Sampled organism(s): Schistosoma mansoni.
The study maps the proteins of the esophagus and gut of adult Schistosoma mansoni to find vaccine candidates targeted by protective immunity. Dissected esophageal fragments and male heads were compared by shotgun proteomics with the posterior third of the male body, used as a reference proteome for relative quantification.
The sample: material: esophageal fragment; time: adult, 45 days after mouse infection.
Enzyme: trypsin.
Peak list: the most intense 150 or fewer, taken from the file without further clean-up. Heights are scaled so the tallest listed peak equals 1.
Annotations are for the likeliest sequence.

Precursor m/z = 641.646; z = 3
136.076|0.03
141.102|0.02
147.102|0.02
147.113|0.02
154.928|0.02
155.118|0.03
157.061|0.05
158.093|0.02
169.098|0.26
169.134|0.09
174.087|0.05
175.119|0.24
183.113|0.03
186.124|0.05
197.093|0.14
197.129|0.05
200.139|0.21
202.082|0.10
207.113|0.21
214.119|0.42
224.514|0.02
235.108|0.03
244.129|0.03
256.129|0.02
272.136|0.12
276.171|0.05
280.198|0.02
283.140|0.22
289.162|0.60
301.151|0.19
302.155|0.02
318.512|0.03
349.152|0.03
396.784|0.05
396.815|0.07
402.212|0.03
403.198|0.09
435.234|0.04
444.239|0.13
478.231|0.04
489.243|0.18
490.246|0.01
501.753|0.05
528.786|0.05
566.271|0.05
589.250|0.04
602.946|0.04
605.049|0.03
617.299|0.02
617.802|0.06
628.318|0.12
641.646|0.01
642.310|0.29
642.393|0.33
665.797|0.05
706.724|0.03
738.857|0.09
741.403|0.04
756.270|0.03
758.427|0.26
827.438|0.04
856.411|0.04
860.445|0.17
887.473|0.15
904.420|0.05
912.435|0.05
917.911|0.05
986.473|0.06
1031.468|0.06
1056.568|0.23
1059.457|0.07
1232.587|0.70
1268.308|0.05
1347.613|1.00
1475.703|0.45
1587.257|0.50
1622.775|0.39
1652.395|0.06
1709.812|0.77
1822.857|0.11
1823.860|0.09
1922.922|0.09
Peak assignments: y1-NH3 158.09, int. NS-CO 174.09, y1 175.12, a2 186.12, b2-NH3 197.09, int. NS 202.08, int. SF-CO 207.11, b2 214.12, int. SF 235.11, int. KD 244.13, y2-NH3 272.14, int. FK 276.17, b3-H2O 283.14, y2 289.16, b3 301.15, b3+i 302.16, int. NSF 349.15, y7-H2O^2 435.23, y7^2 444.24, int. SFKD 478.23, y4 489.24, y4+i 490.25, y8^2 501.75, y9^2 566.27, y5-NH3 628.32, p^3 641.65, y11-NH3^2 665.80, y6-NH3 741.40, y6 758.43, y7 887.47, y15^2 912.44, y10 1232.59, y11 1347.61, y12 1475.70, y13 1622.78, y14 1709.81, p 1922.92
Suggested sequence: VNSFKDTEDELRAENR, confident
PTMs: none | Calculated mass: 1921.9130 Da | Neutral mass: 1921.916 Da